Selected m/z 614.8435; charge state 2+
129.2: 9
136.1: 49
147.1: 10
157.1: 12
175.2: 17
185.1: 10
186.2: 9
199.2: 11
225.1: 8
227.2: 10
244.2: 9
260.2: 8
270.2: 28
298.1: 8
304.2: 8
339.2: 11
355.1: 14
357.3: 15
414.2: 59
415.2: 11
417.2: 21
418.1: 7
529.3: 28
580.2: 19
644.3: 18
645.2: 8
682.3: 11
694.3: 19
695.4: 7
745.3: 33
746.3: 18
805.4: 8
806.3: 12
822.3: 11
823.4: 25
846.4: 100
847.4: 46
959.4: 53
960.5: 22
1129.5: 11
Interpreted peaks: a2 or y1-18 = 129.2; y1 = 147.1; b2 = 157.1; y2 = 260.2; b3 = 270.2; y3-18 = 339.2; a4 = 355.1; y3 = 357.3; y4 = 414.2; y4+i = 415.2; y5 = 529.3; y6 = 644.3; y6+i = 645.2; b7-18 = 682.3; y7 = 745.3; y7+i = 746.3; y8 = 846.4; y8+i = 847.4; y9 = 959.4; y9+i = 960.5; y11 = 1129.5
Putative IDs:
1. VGIITTDDGPLK	99%
Mods: none
Calculated monoisotopic mass: 1227.6711 Da
Precursor error: +1.1 ppm
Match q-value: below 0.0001
Measured neutral mass: 1227.672 Da
Stretches of unproven order: none

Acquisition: Species of origin: Trichodesmium erythraeum IMS101. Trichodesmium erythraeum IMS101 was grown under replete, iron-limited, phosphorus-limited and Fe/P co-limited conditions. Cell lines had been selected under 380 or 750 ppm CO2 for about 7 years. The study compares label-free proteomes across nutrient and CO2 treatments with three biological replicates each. Experimental condition: strain: IMS101. Protease: trypsin. MS/MS acquired on Orbitrap Fusion. Fragment m/z values are accurate only to about 0.5.